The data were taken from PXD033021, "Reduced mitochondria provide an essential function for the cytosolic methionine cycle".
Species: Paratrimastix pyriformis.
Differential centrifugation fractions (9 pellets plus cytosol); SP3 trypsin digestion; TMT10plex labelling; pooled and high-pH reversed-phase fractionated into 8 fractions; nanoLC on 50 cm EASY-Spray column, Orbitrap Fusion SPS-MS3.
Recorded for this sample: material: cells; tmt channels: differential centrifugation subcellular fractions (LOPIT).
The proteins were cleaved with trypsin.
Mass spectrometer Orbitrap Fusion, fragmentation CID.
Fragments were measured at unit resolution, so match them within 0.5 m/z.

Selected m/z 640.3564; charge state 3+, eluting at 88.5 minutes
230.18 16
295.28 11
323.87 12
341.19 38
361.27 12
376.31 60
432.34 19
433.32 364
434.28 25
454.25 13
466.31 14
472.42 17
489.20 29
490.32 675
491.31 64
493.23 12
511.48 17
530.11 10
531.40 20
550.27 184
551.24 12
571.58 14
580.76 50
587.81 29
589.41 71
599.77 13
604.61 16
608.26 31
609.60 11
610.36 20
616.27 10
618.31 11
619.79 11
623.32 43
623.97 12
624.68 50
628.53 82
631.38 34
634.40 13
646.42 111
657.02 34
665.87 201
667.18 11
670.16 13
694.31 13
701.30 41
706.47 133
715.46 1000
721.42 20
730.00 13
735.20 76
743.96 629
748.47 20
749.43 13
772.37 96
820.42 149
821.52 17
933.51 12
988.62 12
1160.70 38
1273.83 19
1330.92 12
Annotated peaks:
376.31  y1 +K[TMT6plex]
433.32  y2 +G
490.32  y3 +G
589.41  y4 +V
646.42  y5 +G
550.27  y10^2
721.42  b7
820.42  b8 +V
1160.70  b12
580.76  b12^2
665.87  b14^2 +IG
715.46  b15^2 +V
743.96  b16^2 +G
772.37  b17^2 +G
628.53  b13-H2O^2
657.02  b14-H2O^2
706.47  b15-H2O^2
434.28  y2 13C
491.31  y3 13C
821.52  b8 13C
Call: HIGANIDVPAGDIGVGGK[TMT6plex] (very high)
Modified residues: a TMT 6/10/11-plex tag on K18
Molecular formula: C81[13C]4H140N23[15N]O26
Error: -0.1 ppm
Share of listed intensity explained: 83%
Bond coverage: 8 of 17
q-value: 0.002
Protein match: Glutamate dehydrogenase (PAPYR_6291, A0ABQ8UHX7)
Protein positions: 155-172
Species: Paratrimastix pyriformis
Observed mass: 1918.047 Da
Order taken from the database: H1-D7, P9-D12